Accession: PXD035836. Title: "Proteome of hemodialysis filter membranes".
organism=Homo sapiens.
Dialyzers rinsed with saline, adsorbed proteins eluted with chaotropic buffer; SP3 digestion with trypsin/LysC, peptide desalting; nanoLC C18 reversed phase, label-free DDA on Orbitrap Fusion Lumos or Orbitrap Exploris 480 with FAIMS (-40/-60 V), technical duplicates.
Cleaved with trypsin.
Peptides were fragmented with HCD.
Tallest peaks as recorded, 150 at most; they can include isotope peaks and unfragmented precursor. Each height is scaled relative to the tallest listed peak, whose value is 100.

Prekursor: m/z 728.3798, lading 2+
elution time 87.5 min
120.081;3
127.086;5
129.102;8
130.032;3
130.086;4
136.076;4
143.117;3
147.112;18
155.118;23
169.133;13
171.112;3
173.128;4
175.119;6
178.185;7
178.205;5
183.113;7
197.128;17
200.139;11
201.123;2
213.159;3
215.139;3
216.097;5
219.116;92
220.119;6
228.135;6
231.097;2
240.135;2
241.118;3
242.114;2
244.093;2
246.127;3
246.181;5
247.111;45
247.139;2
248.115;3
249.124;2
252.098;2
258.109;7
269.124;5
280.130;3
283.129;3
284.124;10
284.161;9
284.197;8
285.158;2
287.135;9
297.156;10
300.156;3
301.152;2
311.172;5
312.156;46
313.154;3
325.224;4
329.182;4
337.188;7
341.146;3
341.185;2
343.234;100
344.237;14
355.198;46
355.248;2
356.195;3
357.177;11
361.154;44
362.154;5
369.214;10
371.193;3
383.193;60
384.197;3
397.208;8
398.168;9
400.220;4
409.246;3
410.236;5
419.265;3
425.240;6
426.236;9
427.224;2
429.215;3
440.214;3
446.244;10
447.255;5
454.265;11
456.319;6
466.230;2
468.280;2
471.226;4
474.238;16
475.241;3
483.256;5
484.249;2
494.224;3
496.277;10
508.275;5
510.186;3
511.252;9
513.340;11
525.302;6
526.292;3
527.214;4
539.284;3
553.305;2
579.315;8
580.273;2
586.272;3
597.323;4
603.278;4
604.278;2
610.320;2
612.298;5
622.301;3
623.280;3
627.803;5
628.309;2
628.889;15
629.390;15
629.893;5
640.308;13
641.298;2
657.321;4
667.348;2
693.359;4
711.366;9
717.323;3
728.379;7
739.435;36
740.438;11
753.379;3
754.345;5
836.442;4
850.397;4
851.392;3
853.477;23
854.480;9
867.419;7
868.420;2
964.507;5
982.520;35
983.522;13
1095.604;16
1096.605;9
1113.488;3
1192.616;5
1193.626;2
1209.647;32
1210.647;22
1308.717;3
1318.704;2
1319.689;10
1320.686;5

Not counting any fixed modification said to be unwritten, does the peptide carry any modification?
Yes. The peptide carries the following: oxidation on M1.

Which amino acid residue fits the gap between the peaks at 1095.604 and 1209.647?
Taking the difference yields 114.043, in agreement with asparagine (N), residue mass 114.043.

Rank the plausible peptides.
#1 M[Oxidation]VNIENPEGIPVK	confident, 99%

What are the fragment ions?
- y1-H2O, 129.102
- y1-NH3, 130.086
- internal GI-CO, 143.117
- y1, 147.112
- internal PV-CO, 169.133
- internal GI, 171.112
- b2-CH4SO, 183.113
- internal PV, 197.128
- internal NI-CO, 200.139
- internal EN-CO, 216.097
- a2, 219.116
- a2 isotope, 220.119
- internal NI, 228.135
- internal EN, 244.093
- y2, 246.181
- b2, 247.111
- b2 isotope, 248.115
- internal PEG, 284.124
- b3-CH4SO, 297.156
- internal EGI, 300.156
- y3-H2O, 325.224
- internal ENP, 341.146
- y3, 343.234
- y3 isotope, 344.237
- internal NIE, 357.177
- b3, 361.154
- b3 isotope, 362.154
- internal PEGI, 397.208
- internal NPEG, 398.168
- b4-CH4SO, 410.236
- a4, 446.244
- y4, 456.319
- b4, 474.238
- b4 isotope, 475.241
- y5, 513.340
- b5-CH4SO, 539.284
- b5, 603.278
- b5 isotope, 604.278
- b6, 717.323
- prec^2, 728.379
- y7, 739.435
- y7 isotope, 740.438
- y8, 853.477
- y8 isotope, 854.480
- y9-H2O, 964.507
- y9, 982.520
- y9 isotope, 983.522
- y10, 1095.604
- y10 isotope, 1096.605
- y11-NH3, 1192.616
- y11-NH3 isotope, 1193.626
- y11, 1209.647
- y11 isotope, 1210.647
- y12, 1308.717